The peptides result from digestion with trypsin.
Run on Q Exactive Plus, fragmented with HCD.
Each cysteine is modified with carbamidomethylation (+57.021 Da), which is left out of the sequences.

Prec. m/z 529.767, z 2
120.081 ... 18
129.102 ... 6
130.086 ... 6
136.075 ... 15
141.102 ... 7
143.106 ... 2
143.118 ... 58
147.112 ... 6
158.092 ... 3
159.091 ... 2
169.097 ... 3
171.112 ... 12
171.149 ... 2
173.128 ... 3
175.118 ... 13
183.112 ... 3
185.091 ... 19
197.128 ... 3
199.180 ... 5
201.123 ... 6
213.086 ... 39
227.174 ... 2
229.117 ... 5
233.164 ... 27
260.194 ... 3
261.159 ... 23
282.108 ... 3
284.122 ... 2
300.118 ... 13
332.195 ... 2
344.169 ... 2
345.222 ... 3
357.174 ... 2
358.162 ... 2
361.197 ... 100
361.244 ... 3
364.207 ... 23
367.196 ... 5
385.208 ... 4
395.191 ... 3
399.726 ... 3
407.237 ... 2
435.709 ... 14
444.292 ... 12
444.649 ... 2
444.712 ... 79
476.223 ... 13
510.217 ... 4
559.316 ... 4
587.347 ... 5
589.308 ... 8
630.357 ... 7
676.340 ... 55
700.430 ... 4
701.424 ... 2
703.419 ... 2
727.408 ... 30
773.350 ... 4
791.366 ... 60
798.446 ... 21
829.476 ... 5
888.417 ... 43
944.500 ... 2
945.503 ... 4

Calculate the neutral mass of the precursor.
Result 1057.519 Da; calc: (m/z − 1.00728) × 2.

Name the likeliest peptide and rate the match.
GLPDSIDWR
ID confidence: very strong

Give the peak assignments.
y2+ (361.197), y7++ (444.712), y6+ (791.366), a2+ (143.118), y5+ (676.340), y7+ (888.417), internal PD (213.086), internal PD-CO (185.091), y7-H2O++ (435.709), y1+ (175.118), y3+ (476.223), internal PDS (300.118), b2+ (171.112), y4+ (589.308), internal SI (201.123), internal ID (229.117), y6-H2O+ (773.350), internal SI-CO (173.128), internal SI-H2O (183.112), internal PDS-H2O (282.108), y1-NH3+ (158.092), imm. W (159.091), y2-NH3+ (344.169)